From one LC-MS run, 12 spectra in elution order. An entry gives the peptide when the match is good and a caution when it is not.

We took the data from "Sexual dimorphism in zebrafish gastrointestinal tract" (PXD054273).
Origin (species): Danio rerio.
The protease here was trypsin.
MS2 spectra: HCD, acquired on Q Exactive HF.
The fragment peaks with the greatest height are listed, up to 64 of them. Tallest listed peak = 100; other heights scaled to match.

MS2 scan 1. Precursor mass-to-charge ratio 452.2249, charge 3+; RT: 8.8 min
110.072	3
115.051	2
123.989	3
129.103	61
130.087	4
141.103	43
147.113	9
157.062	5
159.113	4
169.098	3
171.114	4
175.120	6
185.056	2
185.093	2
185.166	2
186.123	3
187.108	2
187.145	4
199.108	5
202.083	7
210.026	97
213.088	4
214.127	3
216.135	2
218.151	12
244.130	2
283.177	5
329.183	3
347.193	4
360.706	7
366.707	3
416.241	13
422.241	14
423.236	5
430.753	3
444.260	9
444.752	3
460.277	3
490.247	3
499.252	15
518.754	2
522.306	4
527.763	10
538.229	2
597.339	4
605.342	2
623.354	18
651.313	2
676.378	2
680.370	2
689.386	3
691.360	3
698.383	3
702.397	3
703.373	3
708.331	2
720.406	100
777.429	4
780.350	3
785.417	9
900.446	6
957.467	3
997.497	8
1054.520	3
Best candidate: (cam)-VSNPDSTHIEAK (25%); VSNPD(cam)STHIEAK (10%)
Positional isomers that this scan does not fully resolve.
Peak labels (top candidate): 147.113 y(1), 218.151 y(2), 347.193 y(3), 460.277 y(4), 597.339 y(5), 698.383 y(6), 785.417 y(7), 900.446 y(8), 997.497 y(9), 499.252 y(9)^2, 244.130 b(2), 130.087 y(1)-17, 329.183 y(3)-18, 680.370 y(6)-18, 490.247 y(9)-18^2, 129.103 a(1), 216.135 a(2), 538.229 PDSTH internal, 651.313 PDSTHI internal, 110.072 immonium H

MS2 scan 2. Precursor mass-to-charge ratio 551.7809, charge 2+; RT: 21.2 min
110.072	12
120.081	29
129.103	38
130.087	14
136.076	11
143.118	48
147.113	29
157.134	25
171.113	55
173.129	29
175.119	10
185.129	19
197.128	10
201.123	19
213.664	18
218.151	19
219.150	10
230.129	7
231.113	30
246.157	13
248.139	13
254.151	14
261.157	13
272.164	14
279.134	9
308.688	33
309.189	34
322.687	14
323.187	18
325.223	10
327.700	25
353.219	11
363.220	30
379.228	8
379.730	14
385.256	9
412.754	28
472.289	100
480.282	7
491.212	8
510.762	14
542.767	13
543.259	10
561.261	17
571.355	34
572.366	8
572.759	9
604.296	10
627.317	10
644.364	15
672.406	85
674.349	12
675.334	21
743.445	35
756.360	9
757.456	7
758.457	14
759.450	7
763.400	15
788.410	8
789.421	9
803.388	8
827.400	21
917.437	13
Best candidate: ALNEIAEDAR via the M+1 peak (90%)
Intensity explained: 11%
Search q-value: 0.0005
Peak labels: 175.119 y(1), 246.157 y(2), 561.261 y(5), 674.349 y(6), 803.388 y(7), 917.437 y(8), 185.129 b(2), 543.259 y(5)-18, 157.134 a(2), 542.767 precursor-17^2

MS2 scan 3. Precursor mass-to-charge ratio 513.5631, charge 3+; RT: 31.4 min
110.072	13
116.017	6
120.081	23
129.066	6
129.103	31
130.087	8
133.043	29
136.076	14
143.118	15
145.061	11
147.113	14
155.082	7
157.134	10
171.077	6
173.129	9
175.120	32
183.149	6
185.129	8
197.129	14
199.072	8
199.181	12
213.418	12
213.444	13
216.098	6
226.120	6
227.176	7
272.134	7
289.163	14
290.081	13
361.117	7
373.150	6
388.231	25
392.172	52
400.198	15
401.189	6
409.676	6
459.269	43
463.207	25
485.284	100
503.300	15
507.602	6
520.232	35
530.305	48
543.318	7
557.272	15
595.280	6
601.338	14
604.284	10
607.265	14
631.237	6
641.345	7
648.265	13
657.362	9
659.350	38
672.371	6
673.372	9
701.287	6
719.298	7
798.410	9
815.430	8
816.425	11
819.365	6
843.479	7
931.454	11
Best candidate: QNFEEAC(cam)EAAVNR via the M+1 peak (99%)
Intensity explained: 33%
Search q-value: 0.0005
Peak labels: 175.120 y(1), 289.163 y(2), 388.231 y(3), 459.269 y(4), 530.305 y(5), 659.350 y(6), 648.265 b(5), 719.298 b(6), 272.134 y(2)-17, 641.345 y(6)-18, 401.189 y(7)-18^2, 373.150 b(3)-17, 631.237 b(5)-17, 701.287 b(6)-18, 361.117 EAC(cam) internal, 120.081 immonium F, 133.043 immonium C(cam)

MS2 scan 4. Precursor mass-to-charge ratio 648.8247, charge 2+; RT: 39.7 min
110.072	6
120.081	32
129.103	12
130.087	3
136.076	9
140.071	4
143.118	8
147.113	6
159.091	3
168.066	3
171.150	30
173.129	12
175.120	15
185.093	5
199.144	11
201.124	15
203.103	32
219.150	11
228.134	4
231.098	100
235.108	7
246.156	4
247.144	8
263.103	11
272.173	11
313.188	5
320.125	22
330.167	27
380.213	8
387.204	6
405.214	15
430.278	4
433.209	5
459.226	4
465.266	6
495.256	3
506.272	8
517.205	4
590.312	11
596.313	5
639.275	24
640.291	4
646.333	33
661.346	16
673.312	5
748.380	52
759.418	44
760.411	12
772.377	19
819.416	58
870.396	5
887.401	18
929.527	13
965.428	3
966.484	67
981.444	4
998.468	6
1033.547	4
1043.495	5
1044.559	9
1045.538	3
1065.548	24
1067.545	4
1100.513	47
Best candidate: TEVFASAC(cam)AIAR via the M+1 peak (99%)
Intensity explained: 49%
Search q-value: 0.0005
Peak labels: 175.120 y(1), 246.156 y(2), 430.278 y(4), 590.312 y(5), 661.346 y(6), 748.380 y(7), 819.416 y(8), 966.484 y(9), 1065.548 y(10), 231.098 b(2), 330.167 b(3), 459.226 b(4)-18, 203.103 a(2), 219.150 VF-28 internal, 247.144 VF internal, 405.214 VFAS internal, 120.081 immonium F

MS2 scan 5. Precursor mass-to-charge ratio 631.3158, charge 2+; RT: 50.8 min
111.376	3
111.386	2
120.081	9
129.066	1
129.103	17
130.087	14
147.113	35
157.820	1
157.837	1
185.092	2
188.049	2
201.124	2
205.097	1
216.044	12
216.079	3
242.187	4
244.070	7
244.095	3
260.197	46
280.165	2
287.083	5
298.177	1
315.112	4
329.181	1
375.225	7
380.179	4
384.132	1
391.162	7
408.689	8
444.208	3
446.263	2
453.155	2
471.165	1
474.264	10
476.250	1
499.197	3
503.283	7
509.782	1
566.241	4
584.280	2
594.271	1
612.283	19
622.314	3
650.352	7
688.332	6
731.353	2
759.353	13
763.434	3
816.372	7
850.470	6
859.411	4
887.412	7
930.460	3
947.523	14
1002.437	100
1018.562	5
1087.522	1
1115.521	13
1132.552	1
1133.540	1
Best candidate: no confident match

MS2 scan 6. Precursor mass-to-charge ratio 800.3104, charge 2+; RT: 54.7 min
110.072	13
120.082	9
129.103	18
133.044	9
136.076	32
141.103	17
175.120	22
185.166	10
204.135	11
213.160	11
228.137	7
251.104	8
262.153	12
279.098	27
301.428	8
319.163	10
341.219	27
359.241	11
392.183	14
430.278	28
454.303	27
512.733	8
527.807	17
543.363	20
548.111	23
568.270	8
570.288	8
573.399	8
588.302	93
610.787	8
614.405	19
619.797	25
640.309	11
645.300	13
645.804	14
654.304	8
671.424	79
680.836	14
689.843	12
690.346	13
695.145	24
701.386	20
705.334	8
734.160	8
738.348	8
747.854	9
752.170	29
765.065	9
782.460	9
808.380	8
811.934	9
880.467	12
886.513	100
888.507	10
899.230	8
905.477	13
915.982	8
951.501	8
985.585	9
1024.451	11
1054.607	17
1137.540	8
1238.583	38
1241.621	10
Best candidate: C(pyrocam)EC(cam)DM(ox)GFIPTADGK (70%)
Peak labels: 204.135 y(2), 319.163 y(3), 588.302 y(6), 701.386 y(7), 905.477 y(9), 548.111 b(4), 695.145 b(5), 752.170 b(6), 129.103 y(1)-18, 570.288 y(6)-18, 734.160 b(6)-18, 120.082 immonium F, 133.044 immonium C(cam)

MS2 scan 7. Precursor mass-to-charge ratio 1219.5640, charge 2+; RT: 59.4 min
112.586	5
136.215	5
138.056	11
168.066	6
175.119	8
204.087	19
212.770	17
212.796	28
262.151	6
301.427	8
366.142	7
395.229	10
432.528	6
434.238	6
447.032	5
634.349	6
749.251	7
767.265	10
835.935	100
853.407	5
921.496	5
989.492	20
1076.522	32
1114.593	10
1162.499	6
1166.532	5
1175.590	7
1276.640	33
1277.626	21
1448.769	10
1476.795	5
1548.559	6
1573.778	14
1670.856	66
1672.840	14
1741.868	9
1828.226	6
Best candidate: SDEFGC(cam)APPTVTVSPEESITASR via the M+1 peak (99%)
Intensity explained: 58%
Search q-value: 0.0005
Peak labels: 175.119 y(1), 262.151 y(2), 434.238 y(4), 634.349 y(6), 989.492 y(9), 1076.522 y(10), 1175.590 y(11), 1276.640 y(12), 1670.856 y(16), 835.935 y(16)^2, 767.265 b(7), 1166.532 y(22)-18^2, 749.251 b(7)-18, 395.229 PPTV internal

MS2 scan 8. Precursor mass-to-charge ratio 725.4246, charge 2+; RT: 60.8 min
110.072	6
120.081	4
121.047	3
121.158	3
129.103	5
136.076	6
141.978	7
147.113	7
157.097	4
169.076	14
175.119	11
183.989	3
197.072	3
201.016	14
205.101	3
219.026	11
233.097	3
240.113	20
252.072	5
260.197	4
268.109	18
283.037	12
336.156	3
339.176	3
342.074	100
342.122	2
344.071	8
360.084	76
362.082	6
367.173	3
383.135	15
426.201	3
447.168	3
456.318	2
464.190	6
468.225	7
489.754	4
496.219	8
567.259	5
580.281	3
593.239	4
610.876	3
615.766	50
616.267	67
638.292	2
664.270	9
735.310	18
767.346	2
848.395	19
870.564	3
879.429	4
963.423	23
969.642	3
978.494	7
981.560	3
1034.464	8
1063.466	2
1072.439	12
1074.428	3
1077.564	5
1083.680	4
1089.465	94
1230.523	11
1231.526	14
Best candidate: TAGHNVADLVVILK (90%)
Intensity explained: 9%
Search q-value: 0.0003
Peak labels: 147.113 y(1), 260.197 y(2), 870.564 y(8), 969.642 y(9), 1083.680 y(10), 610.876 y(11)^2, 367.173 b(4), 580.281 b(6), 879.429 b(9), 978.494 b(10), 489.754 b(10)^2, 1077.564 b(11), 129.103 y(1)-18, 464.190 b(5)-17, 339.176 a(4), 110.072 immonium H

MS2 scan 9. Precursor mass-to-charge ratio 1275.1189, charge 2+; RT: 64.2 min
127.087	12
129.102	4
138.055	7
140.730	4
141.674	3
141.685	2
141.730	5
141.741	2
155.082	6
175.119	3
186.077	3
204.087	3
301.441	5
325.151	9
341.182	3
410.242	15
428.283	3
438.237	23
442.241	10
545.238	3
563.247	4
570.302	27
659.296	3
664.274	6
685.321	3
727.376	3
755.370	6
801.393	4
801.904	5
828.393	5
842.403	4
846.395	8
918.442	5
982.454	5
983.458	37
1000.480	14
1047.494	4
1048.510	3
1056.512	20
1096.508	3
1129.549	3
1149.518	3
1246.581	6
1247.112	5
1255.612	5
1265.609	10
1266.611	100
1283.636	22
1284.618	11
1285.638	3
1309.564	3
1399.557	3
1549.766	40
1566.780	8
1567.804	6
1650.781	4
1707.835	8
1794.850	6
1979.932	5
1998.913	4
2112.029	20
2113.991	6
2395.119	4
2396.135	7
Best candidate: GPP(ox)GLP(ox)GFSGTP(ox)GIP(ox)GLP(ox)GQDGAP(ox)GPR (70%)
Peak labels: 175.119 y(1), 442.241 y(4), 570.302 y(6), 685.321 y(7), 983.458 y(10), 1266.611 y(13), 1549.766 y(16), 1650.781 y(17), 1707.835 y(18), 1794.850 y(19), 2112.029 y(22), 1056.512 y(22)^2, 2395.119 y(25), 155.082 b(2), 325.151 b(4), 438.237 b(5), 755.370 b(8), 842.403 b(9), 1000.480 b(11), 1283.636 b(14), 1566.780 b(17), 1979.932 b(21), 1047.494 y(22)-18^2, 982.454 b(11)-18, 1265.609 b(14)-18, 127.087 a(2), 410.242 a(5), 727.376 a(8), 341.182 GLP(ox)G internal, 563.247 P(ox)GFSGT internal, 2396.135 y(25) iso1

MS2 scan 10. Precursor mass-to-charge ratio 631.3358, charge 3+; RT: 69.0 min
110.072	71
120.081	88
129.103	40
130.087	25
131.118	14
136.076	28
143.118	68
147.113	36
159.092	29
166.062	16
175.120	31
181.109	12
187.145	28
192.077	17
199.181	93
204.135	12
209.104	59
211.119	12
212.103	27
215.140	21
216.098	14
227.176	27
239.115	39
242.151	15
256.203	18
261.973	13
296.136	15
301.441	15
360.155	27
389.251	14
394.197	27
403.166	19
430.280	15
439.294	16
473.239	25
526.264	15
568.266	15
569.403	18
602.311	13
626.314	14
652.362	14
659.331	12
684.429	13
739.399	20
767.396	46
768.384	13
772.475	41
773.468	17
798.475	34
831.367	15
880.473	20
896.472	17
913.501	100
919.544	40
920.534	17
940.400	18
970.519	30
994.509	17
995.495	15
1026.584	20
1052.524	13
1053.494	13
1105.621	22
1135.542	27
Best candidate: AHELAHQWFGNLVTIR (90%)
Intensity explained: 26%
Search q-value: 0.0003
Peak labels: 175.120 y(1), 389.251 y(3), 772.475 y(7), 919.544 y(8), 1105.621 y(9), 209.104 b(2), 659.331 b(6), 394.197 b(7)^2, 181.109 a(2), 110.072 immonium H, 120.081 immonium F, 159.092 immonium W

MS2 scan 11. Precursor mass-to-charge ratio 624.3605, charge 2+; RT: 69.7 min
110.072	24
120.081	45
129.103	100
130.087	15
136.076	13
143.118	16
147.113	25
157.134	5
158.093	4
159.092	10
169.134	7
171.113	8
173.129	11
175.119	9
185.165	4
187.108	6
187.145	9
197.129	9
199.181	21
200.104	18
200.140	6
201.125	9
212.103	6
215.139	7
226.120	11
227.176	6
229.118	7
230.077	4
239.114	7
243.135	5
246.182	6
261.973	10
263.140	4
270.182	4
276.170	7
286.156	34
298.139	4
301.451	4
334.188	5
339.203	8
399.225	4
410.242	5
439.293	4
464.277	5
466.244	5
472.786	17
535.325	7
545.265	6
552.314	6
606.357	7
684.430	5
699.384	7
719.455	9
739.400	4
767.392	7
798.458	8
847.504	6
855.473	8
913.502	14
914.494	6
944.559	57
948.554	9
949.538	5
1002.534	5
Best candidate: (fo)-FKPQLAAAFVK (85%)
Intensity explained: 49%
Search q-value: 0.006
Peak labels: 147.113 y(1), 246.182 y(2), 535.325 y(5), 606.357 y(6), 847.504 y(8), 944.559 y(9), 472.786 y(9)^2, 855.473 b(8), 1002.534 b(9), 129.103 y(1)-18, 130.087 y(1)-17, 286.156 b(2)-18, 276.170 a(2), 339.203 PQL internal, 410.242 PQLA internal, 552.314 PQLAAA internal, 120.081 immonium F

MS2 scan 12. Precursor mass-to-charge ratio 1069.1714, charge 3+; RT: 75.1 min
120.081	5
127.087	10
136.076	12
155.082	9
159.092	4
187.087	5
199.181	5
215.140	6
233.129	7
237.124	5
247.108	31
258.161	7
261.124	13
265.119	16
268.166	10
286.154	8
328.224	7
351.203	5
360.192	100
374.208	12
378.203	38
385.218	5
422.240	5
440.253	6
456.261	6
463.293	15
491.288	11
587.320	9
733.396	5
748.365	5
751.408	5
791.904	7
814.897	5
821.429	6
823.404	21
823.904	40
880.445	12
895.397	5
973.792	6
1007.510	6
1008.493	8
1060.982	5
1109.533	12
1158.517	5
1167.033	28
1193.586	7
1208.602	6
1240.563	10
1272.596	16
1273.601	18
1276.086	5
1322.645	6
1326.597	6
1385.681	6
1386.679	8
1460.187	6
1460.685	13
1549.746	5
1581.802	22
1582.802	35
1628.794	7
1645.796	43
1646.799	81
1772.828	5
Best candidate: VWPGLTAFPDFSNPDTHEWWYQNLQR via the M+1 peak (90%)
Intensity explained: 18%
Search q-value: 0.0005
Peak labels: 821.429 y(6), 1007.510 y(7), 1193.586 y(8), 1322.645 y(9), 1772.828 y(13), 1060.982 y(16)^2, 1167.033 y(18)^2, 1240.563 y(19)^2, 1276.086 y(20)^2, 1326.597 y(21)^2, 1460.187 y(24)^2, 973.792 y(24)^3, 286.154 b(2), 1158.517 y(18)-17^2, 258.161 a(2), 120.081 immonium F, 136.076 immonium Y, 159.092 immonium W, 1460.685 y(24)^2 iso1